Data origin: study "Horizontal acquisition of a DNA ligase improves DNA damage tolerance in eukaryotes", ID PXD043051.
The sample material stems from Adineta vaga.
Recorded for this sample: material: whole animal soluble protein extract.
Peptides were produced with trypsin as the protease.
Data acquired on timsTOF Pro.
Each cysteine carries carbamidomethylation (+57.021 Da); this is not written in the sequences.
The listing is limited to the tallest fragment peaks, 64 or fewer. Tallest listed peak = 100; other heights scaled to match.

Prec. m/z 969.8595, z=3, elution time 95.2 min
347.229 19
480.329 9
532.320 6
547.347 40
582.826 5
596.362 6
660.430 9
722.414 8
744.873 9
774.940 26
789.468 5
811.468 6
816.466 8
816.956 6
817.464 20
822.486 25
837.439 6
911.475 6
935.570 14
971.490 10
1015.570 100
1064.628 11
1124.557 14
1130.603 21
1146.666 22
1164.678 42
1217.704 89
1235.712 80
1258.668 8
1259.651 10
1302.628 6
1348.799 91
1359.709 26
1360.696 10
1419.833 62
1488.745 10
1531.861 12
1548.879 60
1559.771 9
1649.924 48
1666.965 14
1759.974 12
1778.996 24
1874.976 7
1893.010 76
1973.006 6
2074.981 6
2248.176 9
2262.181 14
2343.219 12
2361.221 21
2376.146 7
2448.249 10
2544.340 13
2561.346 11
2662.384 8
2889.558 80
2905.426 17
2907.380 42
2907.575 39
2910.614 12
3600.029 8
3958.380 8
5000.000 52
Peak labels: 347.229 y3 +TVK; 547.347 y5 +SI; 660.430 y6 +I; 789.468 y7 +E; 1015.570 y9 +PE; 1130.603 y10 +D; 1258.668 y11 +Q; 1359.709 y12 +T; 1488.745 y13 +E; 744.873 y13++; 1559.771 y14 +A; 1973.006 y18; 480.329 b4; 822.486 b7 +DQV; 935.570 b8 +I; 532.320 b9++ +Q; 1164.678 b10 +T; 1235.712 b11 +A; 1348.799 b12 +L; 1419.833 b13 +A; 1548.879 b14 +E; 774.940 b14++; 1649.924 b15 +T; 1893.010 b17 +QD; 2248.176 b20 +PEE; 2361.221 b21 +I; 2448.249 b22 +S; 2561.346 b23 +I; 2662.384 b24 +T; 1146.666 b10-H2O; 1217.704 b11-H2O; 1531.861 b14-NH3; 816.466 b15-H2O++; 816.956 b15-NH3++; 1759.974 b16-H2O; 1874.976 b17-H2O; 2343.219 b21-H2O; 2544.340 b23-NH3; 2907.575 precursor
Putative IDs:
1. RPLIDQVIQTALAETQDPEEISITVK | 0.99
Error: -1.2 ppm | Order not fixed by the main ion series: R1-I4, D5-V7, P18-E19, V25-K26